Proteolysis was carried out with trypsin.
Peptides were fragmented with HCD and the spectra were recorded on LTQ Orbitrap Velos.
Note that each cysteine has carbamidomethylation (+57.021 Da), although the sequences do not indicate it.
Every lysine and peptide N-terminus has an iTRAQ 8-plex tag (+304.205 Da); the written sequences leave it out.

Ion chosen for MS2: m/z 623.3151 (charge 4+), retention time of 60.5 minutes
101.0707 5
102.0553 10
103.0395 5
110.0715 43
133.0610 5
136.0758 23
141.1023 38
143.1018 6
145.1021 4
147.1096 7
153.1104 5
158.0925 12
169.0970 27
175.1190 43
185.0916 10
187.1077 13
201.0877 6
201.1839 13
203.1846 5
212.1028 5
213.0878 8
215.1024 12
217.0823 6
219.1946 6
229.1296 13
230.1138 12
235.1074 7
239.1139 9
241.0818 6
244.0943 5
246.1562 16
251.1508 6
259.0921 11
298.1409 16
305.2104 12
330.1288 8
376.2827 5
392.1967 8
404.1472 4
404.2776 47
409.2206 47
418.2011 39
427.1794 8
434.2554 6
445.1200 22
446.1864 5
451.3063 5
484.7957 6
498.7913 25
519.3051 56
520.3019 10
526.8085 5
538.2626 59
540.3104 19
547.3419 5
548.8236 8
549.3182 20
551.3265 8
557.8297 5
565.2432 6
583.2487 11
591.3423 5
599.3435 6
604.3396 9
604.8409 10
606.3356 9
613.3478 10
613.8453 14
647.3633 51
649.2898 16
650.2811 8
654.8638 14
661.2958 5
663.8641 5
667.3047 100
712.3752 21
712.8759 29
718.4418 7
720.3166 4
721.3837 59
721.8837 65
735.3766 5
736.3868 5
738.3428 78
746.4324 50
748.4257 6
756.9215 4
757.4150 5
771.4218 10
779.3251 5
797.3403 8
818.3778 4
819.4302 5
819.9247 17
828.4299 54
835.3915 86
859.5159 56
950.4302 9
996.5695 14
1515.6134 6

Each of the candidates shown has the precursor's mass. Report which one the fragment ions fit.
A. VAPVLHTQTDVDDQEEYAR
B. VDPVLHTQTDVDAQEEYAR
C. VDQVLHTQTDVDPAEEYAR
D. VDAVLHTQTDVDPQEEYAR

Candidate C, VDQVLHTQTDVDPAEEYAR. How many b and y ions match? 6 for A, 7 for B, 21 for C and 7 for D.

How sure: 0.99
Ion assignments:
| m/z | ion |
|---|---|
| 101.07 | imm Q |
| 102.06 | imm E |
| 110.07 | imm H |
| 136.08 | imm Y |
| 141.10 | internal-PA-28 |
| 158.09 | y1-17 |
| 169.10 | internal-PA |
| 175.12 | y1 |
| 185.09 | internal-DP-28 |
| 187.11 | internal-DV-28 |
| 201.09 | internal-AE |
| 212.10 | internal-TQ-18 |
| 213.09 | internal-DP |
| 215.10 | internal-DV |
| 217.08 | internal-TD |
| 229.13 | y2-17 |
| 230.11 | internal-TQ |
| 235.11 | internal-YA |
| 239.11 | internal-HT |
| 241.08 | internal-EE-18 |
| 244.09 | internal-DQ |
| 246.16 | y2 |
| 251.15 | internal-LH |
| 259.09 | internal-EE |
| 298.14 | internal-PAE |
| 305.21 | cleaved tag |
| 330.13 | internal-DVD |
| 376.28 | a1 |
| 392.20 | y3-17 |
| 404.28 | b1 |
| 409.22 | y3 |
| 418.20 | y7(2+) |
| 427.18 | internal-DVDP |
| 446.19 | internal-TQTD |
| 498.79 | b6(2+) |
| 519.31 | b2 |
| 520.30 | b2 iso1 |
| 538.26 | y4 |
| 540.31 | b7-18(2+) |
| 549.32 | b7(2+) |
| 604.34 | b8-18(2+) |
| 604.84 | b8-17(2+) |
| 613.35 | b8(2+) |
| 613.85 | b8(2+) iso1 |
| 647.36 | b3 |
| 649.29 | y5-18 |
| 650.28 | y5-17 |
| 654.86 | b9-18(2+) |
| 663.86 | b9(2+) |
| 667.30 | y5 |
| 712.38 | b10-18(2+) |
| 712.88 | b10-17(2+) |
| 718.44 | a4 |
| 721.38 | b10(2+) |
| 721.88 | b10(2+) iso1 |
| 738.34 | y6 |
| 746.43 | b4 |
| 818.38 | y7-17 |
| 819.43 | b12-18(2+) |
| 819.92 | b12-17(2+) |
| 828.43 | b12(2+) |
| 835.39 | y7 |
| 859.52 | b5 |
| 950.43 | y8 |
| 996.57 | b6 |